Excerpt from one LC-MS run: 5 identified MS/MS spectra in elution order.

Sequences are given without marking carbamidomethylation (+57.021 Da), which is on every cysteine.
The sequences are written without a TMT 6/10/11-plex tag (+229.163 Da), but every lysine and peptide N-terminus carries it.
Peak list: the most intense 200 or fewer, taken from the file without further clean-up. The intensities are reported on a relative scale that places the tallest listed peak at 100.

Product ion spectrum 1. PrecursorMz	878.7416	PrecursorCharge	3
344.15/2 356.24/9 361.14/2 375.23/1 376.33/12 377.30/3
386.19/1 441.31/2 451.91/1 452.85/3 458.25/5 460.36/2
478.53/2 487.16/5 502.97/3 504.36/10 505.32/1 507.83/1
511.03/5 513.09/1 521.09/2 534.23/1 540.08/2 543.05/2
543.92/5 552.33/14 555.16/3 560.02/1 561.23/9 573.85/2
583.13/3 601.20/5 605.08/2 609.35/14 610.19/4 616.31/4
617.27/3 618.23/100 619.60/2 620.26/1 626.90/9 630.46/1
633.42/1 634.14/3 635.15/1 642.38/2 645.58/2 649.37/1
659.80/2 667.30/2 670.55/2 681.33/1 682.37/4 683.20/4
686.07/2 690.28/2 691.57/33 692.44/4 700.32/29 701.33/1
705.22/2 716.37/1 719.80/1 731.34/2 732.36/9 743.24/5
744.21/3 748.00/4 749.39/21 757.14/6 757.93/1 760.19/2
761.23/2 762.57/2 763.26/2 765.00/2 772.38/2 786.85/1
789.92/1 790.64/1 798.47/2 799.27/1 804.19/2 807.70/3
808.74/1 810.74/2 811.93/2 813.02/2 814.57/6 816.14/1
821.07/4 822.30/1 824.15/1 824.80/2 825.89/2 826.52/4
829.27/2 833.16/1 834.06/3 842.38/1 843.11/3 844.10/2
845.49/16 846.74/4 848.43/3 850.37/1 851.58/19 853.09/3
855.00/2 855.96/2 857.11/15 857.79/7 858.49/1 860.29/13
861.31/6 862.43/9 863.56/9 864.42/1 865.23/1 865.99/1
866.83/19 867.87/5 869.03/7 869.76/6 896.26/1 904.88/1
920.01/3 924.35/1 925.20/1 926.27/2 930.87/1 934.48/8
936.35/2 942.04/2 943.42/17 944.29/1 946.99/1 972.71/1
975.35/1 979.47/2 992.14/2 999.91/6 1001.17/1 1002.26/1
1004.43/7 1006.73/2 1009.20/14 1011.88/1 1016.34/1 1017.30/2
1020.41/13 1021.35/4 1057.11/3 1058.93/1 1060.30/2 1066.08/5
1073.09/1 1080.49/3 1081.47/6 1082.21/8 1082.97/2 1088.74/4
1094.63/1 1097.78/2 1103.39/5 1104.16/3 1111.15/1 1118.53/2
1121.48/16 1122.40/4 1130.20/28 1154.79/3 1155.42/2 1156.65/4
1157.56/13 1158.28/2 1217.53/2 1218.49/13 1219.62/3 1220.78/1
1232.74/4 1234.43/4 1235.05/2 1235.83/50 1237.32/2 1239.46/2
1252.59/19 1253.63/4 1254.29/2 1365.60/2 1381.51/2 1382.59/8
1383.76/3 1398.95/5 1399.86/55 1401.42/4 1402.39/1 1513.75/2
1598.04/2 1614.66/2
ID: NNPSTNYTMM[Oxidation]PEEMMNQK (confident)
Error: +1.1 ppm
What each peak is:
ion	m/z
y_1	376.33
y_2	504.36
y_3	618.23
y_4	749.39
y_8	1235.83
y_10	1513.75
b_2	458.25
b_3	555.16
b_5	743.24
b_7	1020.41
b_9	1252.59
b_9^2	626.90
b_10	1399.86
b_10^2	700.32
b_14^2	943.42
b_17^2	1130.20
y_4-NH3	732.36
y_5-H2O	862.43
y_8-NH3	1218.49
b_10-H2O^2 or y_9^2	691.57
b_15^2 or y_6	1009.20
y_1+i	377.30
y_2+i	505.32
b_5+i	744.21
b_7+i	1021.35
y_8-NH3+i	1219.62
b_9+i	1253.63

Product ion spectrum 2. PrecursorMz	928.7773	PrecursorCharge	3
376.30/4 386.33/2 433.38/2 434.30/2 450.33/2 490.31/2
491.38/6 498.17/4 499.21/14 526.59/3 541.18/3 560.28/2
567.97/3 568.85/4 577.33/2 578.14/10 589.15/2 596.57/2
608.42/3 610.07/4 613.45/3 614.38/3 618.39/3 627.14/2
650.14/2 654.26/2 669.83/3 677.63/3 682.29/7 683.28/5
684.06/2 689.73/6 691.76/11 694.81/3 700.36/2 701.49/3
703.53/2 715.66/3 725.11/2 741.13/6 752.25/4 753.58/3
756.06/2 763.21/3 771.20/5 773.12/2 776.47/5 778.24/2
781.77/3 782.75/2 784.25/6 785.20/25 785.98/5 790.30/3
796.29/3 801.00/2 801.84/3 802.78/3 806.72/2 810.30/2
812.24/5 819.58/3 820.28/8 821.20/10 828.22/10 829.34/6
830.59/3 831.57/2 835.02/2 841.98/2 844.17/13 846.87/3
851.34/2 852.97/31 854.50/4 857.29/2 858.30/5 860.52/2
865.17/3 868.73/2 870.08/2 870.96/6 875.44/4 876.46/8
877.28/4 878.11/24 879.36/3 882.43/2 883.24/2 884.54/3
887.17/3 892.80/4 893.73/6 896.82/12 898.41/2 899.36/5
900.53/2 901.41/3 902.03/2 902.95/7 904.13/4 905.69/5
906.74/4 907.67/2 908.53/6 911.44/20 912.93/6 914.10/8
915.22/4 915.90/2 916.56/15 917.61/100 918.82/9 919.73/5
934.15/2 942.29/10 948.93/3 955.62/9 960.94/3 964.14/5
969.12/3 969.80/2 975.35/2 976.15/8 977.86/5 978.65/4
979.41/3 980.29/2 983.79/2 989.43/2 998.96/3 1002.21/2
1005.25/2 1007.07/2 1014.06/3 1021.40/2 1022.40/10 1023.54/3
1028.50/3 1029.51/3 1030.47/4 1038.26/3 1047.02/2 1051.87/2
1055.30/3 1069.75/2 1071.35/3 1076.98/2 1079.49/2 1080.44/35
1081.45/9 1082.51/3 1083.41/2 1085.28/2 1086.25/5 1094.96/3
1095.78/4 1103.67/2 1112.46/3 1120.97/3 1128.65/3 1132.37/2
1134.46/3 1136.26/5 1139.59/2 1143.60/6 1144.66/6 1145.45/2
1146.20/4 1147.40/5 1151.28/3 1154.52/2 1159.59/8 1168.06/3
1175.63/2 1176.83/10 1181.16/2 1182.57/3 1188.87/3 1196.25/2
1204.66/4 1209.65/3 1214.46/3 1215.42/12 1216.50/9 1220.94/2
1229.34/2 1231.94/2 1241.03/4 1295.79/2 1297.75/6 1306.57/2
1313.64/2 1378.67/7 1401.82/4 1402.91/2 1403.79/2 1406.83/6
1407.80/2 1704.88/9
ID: GVIPSSFYPTQYCLNSYSDNSR (confident)
Error: +1.3 ppm
What each peak is:
ion	m/z
y_5	578.14
y_6	741.13
y_7	828.22
y_8	942.29
y_9	1055.30
y_10	1215.42
y_14^2	852.97
b_3	499.21
b_7	917.61
b_8	1080.44
b_12^2	785.20
b_16^2	1022.40
y_14-NH3^2 or y_14-H2O^2	844.17
y_7+i	829.34
b_8+i	1081.45
y_10+i	1216.50

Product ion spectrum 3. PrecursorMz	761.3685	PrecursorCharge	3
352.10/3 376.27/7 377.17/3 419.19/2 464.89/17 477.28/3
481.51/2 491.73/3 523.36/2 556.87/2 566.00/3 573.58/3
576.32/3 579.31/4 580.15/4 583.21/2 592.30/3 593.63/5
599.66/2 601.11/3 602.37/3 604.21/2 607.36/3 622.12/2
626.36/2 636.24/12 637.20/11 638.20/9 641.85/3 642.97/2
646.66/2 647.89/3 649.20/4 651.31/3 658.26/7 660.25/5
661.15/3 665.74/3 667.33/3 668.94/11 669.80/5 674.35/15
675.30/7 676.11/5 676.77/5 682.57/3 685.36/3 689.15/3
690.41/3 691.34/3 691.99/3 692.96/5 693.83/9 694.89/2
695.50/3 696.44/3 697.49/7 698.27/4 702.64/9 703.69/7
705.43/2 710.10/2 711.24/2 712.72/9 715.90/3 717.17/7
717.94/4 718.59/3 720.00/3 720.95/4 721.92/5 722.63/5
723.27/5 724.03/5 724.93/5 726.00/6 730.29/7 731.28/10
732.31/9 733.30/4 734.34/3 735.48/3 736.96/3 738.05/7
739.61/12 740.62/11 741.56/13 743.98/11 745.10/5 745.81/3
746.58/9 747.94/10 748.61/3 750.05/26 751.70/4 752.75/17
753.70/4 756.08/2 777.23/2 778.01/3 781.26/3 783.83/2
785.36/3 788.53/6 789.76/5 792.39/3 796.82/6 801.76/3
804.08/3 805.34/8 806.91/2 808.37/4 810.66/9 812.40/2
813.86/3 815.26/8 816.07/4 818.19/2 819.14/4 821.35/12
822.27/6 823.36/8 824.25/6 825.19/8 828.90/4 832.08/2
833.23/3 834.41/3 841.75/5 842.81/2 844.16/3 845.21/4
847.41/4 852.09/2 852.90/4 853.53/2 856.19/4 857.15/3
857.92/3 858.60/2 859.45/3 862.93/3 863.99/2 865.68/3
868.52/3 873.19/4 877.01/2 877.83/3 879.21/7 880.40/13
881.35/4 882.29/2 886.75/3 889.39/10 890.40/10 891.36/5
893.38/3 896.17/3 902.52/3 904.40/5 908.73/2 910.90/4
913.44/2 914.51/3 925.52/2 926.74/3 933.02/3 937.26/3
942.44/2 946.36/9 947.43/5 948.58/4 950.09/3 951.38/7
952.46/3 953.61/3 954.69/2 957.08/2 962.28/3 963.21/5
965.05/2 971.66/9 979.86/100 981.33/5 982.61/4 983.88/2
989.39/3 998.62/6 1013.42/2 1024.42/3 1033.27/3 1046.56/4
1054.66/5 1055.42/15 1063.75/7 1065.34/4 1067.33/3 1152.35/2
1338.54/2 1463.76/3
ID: FSPIGGTGPSSDAGWGCMLR (fairly confident)
Error: +0.6 ppm
What each peak is:
ion	m/z
y_3	419.19
y_4	579.31
y_5	636.24
y_12^2	668.94
y_14^2	747.94
b_4	674.35
b_5	731.28
b_7	889.39
b_8	946.36
b_13^2	702.64
b_4+i	675.30
b_8+i	947.43

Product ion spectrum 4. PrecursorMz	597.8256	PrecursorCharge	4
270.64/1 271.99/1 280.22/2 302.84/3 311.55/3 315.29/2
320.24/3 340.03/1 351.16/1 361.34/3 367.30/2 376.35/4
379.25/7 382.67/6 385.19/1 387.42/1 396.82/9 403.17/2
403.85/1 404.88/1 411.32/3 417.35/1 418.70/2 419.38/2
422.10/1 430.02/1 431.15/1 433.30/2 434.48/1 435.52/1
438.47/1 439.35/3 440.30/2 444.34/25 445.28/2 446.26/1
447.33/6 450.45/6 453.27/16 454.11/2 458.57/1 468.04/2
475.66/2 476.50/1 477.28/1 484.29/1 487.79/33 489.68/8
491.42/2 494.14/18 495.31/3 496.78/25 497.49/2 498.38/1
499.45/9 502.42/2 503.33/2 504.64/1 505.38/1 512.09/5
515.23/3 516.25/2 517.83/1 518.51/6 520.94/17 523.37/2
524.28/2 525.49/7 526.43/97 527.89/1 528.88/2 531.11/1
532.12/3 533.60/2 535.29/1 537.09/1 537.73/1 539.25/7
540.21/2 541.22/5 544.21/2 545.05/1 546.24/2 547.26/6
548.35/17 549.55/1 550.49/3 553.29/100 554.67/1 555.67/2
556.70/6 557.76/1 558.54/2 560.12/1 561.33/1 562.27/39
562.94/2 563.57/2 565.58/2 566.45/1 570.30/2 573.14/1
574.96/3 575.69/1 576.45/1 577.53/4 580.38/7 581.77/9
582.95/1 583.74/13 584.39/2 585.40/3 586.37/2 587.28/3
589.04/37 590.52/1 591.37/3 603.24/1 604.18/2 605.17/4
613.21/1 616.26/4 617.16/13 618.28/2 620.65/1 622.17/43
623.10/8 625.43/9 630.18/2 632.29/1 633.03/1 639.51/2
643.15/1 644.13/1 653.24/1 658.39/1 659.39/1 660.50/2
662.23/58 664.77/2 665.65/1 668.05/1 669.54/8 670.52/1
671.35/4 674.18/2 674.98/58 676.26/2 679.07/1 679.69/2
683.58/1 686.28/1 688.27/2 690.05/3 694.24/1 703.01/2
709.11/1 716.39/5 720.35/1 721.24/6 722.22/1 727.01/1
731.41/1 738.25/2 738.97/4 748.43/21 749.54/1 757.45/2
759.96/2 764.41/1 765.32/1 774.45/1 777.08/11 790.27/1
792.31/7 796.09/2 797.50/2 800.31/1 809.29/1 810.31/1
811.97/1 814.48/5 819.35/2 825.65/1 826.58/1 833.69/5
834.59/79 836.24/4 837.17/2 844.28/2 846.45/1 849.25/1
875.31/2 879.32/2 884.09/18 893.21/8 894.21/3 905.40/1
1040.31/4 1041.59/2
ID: GFFIKPTVFGDVQDGM[Oxidation]R (confident)
Error: +0.8 ppm
What each peak is:
ion	m/z
y_3	379.25
y_4	494.14
y_5	622.17
y_6	721.24
y_7	836.24
y_8	893.21
y_9	1040.31
y_9^2	520.94
b_5^2	526.43
b_7^2	625.43
b_8^2	674.98
b_9^2	748.43
b_10^2	777.08
b_11^2	834.59
b_12^2	884.09
a_3	553.29
y_4+i	495.31
y_5+i	623.10
y_6+i	722.22
y_7+i	837.17
y_8+i	894.21

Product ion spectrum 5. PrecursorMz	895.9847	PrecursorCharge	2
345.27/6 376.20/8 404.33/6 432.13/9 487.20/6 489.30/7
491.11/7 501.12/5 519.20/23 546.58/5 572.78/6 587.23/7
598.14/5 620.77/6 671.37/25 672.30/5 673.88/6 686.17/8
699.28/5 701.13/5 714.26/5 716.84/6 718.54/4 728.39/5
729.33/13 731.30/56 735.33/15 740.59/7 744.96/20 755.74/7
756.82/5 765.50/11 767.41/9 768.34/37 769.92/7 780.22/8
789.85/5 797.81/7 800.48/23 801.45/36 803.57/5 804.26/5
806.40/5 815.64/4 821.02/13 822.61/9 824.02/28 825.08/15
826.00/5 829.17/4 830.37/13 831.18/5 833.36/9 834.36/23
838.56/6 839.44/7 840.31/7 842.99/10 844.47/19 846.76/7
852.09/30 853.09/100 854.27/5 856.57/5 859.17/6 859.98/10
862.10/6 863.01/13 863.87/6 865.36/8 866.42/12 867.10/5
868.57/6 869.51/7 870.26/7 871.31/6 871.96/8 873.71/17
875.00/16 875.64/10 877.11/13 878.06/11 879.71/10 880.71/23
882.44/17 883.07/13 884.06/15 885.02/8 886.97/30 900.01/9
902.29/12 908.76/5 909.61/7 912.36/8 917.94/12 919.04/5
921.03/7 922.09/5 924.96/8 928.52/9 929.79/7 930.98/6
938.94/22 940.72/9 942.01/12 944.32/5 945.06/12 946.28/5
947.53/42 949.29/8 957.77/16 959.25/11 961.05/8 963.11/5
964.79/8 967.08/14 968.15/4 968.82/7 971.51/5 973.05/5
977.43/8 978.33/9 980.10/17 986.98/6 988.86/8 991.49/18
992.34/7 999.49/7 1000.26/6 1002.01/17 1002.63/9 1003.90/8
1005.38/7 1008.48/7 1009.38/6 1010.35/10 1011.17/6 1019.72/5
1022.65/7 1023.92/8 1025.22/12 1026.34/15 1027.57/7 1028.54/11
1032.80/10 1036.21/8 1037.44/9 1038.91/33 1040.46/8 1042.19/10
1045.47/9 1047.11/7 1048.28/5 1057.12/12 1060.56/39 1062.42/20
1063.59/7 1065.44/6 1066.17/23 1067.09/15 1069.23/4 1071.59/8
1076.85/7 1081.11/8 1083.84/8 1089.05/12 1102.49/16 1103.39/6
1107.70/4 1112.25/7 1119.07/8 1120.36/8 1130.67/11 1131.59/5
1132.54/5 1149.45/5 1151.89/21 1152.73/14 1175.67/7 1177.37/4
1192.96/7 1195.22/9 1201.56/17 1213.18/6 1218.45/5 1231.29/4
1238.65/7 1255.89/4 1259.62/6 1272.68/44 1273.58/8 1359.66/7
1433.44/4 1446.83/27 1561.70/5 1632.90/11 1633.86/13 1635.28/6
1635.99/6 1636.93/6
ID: DSSPLAFIPFSAGPR (confident)
Error: -1.0 ppm
What each peak is:
ion	m/z
y_5	487.20
y_7	731.30
y_8	844.47
y_9	991.49
y_10	1062.42
y_11	1175.67
y_12	1272.68
y_13	1359.66
y_14	1446.83
b_1	345.27
b_2	432.13
b_3	519.20
b_5	729.33
b_6	800.48
b_7	947.53
b_8	1060.56
y_10-NH3	1045.47
p-H2O^2	886.97
y_9+i	992.34
y_10+i	1063.59
y_12+i	1273.58

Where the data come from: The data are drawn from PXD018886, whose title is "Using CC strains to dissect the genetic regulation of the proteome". Biological source: Mus musculus. Liver proteomes from male and female mice of 58 Collaborative Cross inbred strains were profiled to study genetic and sex regulation of protein abundance and map protein QTLs. Samples were multiplexed in twelve TMT11plex sets with a pooled reference channel, each fractionated before LC-MS/MS. The sample: material: liver; strain: Collaborative Cross inbred strains (mixed); mixed: 10 Collaborative Cross mice of both sexes plus pooled reference channel. Protease: trypsin. Acquisition: CID on Orbitrap Fusion Lumos. MS2 resolution: low (0.5 m/z tolerance).